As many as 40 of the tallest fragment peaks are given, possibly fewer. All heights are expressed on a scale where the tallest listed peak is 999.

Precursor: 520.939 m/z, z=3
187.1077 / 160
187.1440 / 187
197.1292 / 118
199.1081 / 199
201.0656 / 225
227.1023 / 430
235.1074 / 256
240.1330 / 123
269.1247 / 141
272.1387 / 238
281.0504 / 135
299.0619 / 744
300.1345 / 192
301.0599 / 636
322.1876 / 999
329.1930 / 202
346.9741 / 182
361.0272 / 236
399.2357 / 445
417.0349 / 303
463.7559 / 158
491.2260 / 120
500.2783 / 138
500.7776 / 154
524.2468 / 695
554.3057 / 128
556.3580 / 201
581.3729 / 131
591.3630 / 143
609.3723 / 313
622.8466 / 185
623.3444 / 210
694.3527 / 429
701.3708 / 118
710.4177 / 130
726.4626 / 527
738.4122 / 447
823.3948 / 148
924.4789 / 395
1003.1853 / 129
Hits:
  ERLPLEEGISDFR (secure)
PTMs: none
Chemical formula: C68H109N19O23
Protein match: Glycosyl transferase (CT2210, Q8KAF2)
Position in protein: 305-317
Protein's organism: Chlorobaculum tepidum
Neutral mass: 1559.795 Da
Order not shown by the fragments: E1-L3, P4-L5, S10-D11, F12-R13
Interpreted peaks: y2 = 322.1876, y4 = 524.2468, b6 = 738.4122, b3 = 399.2357, y6 = 694.3527, b8 = 924.4789, b5 = 609.3723, y7 = 823.3948, b5-H2O = 591.3630, b2-NH3 = 269.1247, a5 = 581.3729, a6 = 710.4177, b4-NH3(2+) = 240.1330

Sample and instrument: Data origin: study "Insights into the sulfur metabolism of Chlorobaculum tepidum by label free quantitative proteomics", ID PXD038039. The biological material was derived from Chlorobaculum tepidum TLS. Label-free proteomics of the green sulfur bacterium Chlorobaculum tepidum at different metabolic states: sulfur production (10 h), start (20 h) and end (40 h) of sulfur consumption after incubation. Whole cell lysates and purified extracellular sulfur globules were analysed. The sample: material: whole cell lysate; time: 40 hours post incubation. Cleaved with trypsin. Fragmentation used: HCD.